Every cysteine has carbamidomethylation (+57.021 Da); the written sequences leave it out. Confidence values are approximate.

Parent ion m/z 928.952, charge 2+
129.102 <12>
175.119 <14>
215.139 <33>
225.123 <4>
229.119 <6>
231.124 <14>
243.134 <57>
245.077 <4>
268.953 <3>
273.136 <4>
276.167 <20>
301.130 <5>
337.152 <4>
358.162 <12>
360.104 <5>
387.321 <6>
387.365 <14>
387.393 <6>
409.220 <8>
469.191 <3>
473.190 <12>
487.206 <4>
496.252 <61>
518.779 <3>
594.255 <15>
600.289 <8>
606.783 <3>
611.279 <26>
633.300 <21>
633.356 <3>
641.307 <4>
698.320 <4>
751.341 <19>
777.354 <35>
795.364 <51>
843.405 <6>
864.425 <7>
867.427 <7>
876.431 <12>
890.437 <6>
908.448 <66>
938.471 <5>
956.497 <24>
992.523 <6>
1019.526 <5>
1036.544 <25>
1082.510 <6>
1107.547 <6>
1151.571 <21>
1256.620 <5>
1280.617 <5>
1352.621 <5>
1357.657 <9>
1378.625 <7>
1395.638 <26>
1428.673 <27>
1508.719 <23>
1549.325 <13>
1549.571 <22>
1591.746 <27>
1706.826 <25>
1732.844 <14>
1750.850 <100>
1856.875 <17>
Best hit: KHYAQFESSFLGADTR
Est. probability: 0.90
Other possibilities: none found
Calculated monoisotopic mass: 1855.8853 Da
Intensity explained: 11%
Bond coverage: 6 of 15
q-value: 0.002
Measured neutral mass: 1855.889 Da
Order taken from the database: K1-H2, Q5-F6, E7-D14
Annotated peaks:
- y1, 175.119
- y2, 276.167
- y10, 1082.510
- y12, 1357.657
- y13, 1428.673
- y14, 1591.746
- y11-NH3++, 606.783
- b12-NH3, 1378.625

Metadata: Sample conditions: organism: Treponema phagedenis; material: cell pellet. Protease: trypsin. MS instrument: Q Exactive.